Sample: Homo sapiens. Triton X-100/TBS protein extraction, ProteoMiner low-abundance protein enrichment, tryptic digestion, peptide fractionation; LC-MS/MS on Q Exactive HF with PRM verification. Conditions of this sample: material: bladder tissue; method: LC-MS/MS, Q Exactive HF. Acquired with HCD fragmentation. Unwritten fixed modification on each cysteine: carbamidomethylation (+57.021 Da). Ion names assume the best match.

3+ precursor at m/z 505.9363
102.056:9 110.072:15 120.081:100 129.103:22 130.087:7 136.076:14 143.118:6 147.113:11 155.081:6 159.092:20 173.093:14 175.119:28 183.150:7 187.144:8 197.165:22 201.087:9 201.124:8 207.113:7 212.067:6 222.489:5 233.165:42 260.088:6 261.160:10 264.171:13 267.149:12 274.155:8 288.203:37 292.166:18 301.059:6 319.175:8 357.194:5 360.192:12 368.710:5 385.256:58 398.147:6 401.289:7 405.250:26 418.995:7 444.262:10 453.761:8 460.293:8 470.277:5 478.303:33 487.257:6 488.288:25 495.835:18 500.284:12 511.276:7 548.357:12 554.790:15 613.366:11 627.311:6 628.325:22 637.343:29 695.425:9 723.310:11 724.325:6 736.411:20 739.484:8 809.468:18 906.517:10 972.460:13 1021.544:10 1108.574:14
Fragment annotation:
175.119	y_1
288.203	y_2
385.256	y_3
500.284	y_4
637.343	y_5
319.175	y_5^2
736.411	y_6
368.710	y_6^2
906.517	y_8
453.761	y_8^2
1021.544	y_9
511.276	y_9^2
1108.574	y_10
554.790	y_10^2
628.325	y_11^2
261.160	b_2
360.192	y_6-NH3^2
233.165	a_2
260.088	int. SDG
110.072	H immonium
120.081	F immonium
Call: IFFSDGLVHDPLR, near certain
PTMs: none; Elemental formula: C71H106N18O19; Mass error: -0.7 ppm; Matched intensity: 49%; Protein match: Membrane-associated phosphatidylinositol transfer protein 3 (PITPNM3, Q9BZ71); Taxon: Homo sapiens; Precursor neutral mass: 1514.787 Da; Order taken from the database: I1-F2, G6-L7